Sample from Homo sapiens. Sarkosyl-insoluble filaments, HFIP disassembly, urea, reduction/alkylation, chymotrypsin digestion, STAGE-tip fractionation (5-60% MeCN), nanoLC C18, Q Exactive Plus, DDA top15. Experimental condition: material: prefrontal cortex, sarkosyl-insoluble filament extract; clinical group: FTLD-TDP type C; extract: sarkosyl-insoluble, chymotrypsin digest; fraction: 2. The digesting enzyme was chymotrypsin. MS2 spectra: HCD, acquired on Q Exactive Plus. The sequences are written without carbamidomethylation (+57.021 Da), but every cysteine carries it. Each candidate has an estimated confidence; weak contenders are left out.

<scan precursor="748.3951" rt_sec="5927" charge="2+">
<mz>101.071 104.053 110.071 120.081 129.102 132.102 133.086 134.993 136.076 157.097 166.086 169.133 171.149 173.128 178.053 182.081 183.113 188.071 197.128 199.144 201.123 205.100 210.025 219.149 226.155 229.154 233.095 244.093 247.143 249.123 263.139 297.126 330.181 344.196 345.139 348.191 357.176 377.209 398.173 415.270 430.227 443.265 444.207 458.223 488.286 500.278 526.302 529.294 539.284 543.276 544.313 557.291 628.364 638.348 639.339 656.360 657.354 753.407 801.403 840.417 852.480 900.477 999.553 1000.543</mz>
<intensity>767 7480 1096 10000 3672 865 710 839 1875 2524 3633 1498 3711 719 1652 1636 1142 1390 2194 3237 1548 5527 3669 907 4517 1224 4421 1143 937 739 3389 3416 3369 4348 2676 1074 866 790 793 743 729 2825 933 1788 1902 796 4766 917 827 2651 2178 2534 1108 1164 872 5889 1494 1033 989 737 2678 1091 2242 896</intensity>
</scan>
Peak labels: y1 +F (166.09) | y2 +M (297.13) | y3 +T (398.17) | b2 +VV (199.14) | b5 +TDQ (543.28) | b6 +I (656.36) | b7 +P (753.41) | b8 +V (852.48) | b9 +F (999.55) | b6-H2O (638.35) | b6-NH3 (639.34) | a2 (171.15) | a6 (628.36) | internal FVT-H2O (330.18) | internal PVF (344.20) | internal TDQ (345.14) | internal FVT (348.19) | internal DQI (357.18) | internal PVFV (443.27) | internal VTDQ (444.21) | internal TDQI (458.22) | internal PVFVT (544.31) | Imm-Q (101.07) | Imm-M (104.05) | Imm-F (120.08)
Call: VVTDQIPVFVTMF, high, 99%
PTMs: none; Molecular formula: C71H110N14O19S; Error: -2.4 ppm; Protein match: Transmembrane glycoprotein NMB (GPNMB, Q14956); Taxon: Homo sapiens; Precursor neutral mass: 1494.776 Da